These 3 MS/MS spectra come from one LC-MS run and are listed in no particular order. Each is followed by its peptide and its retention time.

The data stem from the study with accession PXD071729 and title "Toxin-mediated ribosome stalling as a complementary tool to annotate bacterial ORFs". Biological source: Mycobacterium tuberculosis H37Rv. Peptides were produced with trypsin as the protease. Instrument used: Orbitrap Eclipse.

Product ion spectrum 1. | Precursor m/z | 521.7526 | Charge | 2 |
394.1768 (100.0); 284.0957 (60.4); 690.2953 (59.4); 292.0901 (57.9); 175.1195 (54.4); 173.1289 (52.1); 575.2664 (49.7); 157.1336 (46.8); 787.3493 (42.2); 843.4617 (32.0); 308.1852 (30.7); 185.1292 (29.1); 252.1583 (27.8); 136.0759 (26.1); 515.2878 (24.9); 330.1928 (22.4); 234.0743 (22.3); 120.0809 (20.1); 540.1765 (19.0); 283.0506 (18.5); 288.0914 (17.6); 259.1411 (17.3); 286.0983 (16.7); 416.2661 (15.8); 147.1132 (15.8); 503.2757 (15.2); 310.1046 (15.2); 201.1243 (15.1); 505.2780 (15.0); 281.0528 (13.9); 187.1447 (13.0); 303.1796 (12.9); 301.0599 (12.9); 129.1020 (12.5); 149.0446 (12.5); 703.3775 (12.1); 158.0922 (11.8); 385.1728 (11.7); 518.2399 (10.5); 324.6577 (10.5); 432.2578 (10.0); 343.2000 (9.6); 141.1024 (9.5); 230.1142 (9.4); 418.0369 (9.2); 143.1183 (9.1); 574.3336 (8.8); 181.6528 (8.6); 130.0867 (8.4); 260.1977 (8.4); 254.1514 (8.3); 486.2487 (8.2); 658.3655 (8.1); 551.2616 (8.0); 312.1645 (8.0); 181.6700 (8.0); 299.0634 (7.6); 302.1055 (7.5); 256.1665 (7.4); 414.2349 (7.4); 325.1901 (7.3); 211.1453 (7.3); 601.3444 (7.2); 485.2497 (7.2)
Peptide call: AIAPN[Deamidated]GPMDR
Conf.: confident, 99%
Peaks accounted for: 175.12: y1 | 518.24: y4 | 575.27: y5 | 690.30: y6 | 787.35: y7 | 394.18: y7++ | 185.13: b2 | 256.17: b3 | 158.09: y1-NH3 | 385.17: y7-H2O++ | 157.13: a2
Recorded at 102.9 min

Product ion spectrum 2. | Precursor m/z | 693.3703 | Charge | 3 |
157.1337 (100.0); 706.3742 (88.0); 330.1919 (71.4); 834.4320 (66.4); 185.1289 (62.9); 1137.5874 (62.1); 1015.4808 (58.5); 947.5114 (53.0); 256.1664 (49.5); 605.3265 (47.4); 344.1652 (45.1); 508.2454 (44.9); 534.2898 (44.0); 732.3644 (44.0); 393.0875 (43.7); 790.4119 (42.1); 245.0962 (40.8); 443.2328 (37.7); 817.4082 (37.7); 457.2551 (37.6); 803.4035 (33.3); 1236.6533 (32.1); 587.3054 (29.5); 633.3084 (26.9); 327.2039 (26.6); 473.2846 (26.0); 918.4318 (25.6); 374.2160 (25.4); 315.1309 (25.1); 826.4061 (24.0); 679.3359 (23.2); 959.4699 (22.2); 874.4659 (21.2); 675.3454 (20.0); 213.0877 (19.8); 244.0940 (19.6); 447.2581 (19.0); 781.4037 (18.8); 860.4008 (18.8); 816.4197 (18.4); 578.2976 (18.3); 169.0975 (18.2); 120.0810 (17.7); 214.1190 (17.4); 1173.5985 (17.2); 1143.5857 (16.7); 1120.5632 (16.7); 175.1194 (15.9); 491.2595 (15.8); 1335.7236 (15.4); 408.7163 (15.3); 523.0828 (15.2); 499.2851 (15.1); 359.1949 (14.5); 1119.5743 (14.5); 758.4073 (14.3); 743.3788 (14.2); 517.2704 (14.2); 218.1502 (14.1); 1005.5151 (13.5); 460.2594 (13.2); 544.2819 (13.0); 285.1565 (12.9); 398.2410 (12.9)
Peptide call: ALAAATPM[Oxidation]VVW[Trp->Kynurenin]LQTASTQAK
Conf.: fairly confident, 90%
Peaks accounted for: 218.15: y2 | 447.26: y4 | 534.29: y5 | 605.33: y6 | 706.37: y7 | 834.43: y8 | 947.51: y9 | 1137.59: y10 | 1236.65: y11 | 1335.72: y12 | 790.41: y14++ | 185.13: b2 | 256.17: b3 | 327.20: b4 | 398.24: b5 | 499.29: b6 | 743.38: b8 | 816.42: y8-H2O | 817.41: y8-NH3 | 408.72: y8-H2O++ | 1119.57: y10-H2O | 1120.56: y10-NH3 | 781.40: y14-H2O++ | 157.13: a2 | 214.12: internal AAA | 245.10: internal PM[Oxidation] | 344.17: internal PM[Oxidation]V | 443.23: internal PM[Oxidation]VV | 633.31: internal PM[Oxidation]VVW[Trp->Kynurenin]
Recorded at 130.0 min

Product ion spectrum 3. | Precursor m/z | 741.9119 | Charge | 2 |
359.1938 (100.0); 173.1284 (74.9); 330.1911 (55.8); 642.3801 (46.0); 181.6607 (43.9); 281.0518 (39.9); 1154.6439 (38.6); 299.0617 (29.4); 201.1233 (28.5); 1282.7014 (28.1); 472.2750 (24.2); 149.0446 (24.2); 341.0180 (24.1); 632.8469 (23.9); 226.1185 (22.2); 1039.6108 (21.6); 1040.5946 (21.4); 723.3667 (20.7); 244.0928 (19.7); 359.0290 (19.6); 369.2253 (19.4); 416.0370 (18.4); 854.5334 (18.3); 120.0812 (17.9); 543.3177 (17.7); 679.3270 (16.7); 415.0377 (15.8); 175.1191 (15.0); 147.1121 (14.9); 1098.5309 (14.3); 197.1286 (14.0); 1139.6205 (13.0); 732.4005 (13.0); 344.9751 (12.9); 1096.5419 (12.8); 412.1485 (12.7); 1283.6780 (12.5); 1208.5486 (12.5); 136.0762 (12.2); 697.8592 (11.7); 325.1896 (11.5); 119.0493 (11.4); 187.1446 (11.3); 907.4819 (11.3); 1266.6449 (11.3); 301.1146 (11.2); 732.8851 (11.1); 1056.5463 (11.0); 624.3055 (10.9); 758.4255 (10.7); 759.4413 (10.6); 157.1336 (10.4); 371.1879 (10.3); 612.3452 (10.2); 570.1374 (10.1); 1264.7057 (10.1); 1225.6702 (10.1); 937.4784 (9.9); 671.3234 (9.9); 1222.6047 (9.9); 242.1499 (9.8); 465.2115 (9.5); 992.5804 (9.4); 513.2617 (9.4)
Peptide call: TVQDGQLVVALPDK
Conf.: confident, 99%
Peaks accounted for: 147.11: y1 | 359.19: y3 | 472.28: y4 | 543.32: y5 | 642.38: y6 | 854.53: y8 | 1039.61: y10 | 1154.64: y11 | 1282.70: y12 | 201.12: b2 | 1264.71: y12-H2O | 632.85: y12-H2O++ | 173.13: a2 | 301.11: internal QDG
Recorded at 121.4 min